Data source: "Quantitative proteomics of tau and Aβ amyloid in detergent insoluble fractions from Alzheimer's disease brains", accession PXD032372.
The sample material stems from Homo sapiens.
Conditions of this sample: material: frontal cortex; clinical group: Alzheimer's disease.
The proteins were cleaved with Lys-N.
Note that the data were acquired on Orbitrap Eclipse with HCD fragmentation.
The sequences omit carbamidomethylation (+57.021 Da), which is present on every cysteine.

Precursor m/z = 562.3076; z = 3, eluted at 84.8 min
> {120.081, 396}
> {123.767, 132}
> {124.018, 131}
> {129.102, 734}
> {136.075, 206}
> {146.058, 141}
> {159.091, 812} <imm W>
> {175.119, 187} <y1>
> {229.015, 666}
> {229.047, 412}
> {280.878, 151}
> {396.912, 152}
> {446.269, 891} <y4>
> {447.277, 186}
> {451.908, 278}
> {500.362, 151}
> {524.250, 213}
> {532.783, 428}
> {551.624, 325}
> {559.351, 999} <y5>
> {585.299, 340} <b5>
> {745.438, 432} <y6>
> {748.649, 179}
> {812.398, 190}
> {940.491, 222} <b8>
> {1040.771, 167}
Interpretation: KNVNELNQWLSALR (prob. 0.90)
PTMs: none
Molecular formula: C74H121N23O22
Monoisotopic mass: 1683.9057 Da
Intensity explained: 43%
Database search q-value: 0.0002
Protein match: RasGAP-activating-like protein 1 (RASAL1, O95294)
Protein positions: 655-668
Precursor neutral mass: 1683.901 Da